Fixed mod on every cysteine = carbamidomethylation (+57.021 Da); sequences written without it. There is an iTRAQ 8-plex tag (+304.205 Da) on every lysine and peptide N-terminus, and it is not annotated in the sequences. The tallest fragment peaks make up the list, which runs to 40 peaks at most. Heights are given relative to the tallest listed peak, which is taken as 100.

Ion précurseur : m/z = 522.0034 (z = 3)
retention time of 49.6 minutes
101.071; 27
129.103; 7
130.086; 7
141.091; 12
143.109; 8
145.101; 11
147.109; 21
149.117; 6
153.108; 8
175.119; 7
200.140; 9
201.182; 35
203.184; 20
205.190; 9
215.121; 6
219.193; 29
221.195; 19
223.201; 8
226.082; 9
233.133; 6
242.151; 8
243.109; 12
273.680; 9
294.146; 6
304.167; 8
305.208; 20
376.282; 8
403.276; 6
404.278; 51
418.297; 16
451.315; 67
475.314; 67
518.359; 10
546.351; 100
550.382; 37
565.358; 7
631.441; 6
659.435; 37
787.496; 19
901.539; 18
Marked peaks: 451.315 = y1 | 550.382 = y2 | 404.278 = b1 | 475.314 = b2 | 546.351 = b3 | 659.435 = b4 | 787.496 = b5 | 901.539 = b6 | 376.282 = a1 | 518.359 = a3 | 631.441 = a4 | 243.109 = int QN | 101.071 = Q immonium | 305.208 = tag ion
Top candidate: VAALQNLVK
Est. probability: 99%
Mods: only the fixed ones
Molecular formula: C57[13C]14H126N18[15N]2O18
Theoretical neutral mass: 1562.9969 Da
Precursor mass error: -5.5 ppm
Matched intensity: 62%
Bond coverage: 8 of 8
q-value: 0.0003

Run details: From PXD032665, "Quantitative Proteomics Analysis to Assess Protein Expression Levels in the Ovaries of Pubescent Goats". Source organism: Capra hircus. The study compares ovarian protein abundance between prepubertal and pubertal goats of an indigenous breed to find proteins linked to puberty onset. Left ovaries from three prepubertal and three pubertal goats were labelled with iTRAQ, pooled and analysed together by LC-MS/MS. Conditions of this sample: strain: Anhui white goat; material: ovary; itraq mix: prepubertal and pubertal ovaries. The protease used was trypsin. The spectra were recorded on Q Exactive HF.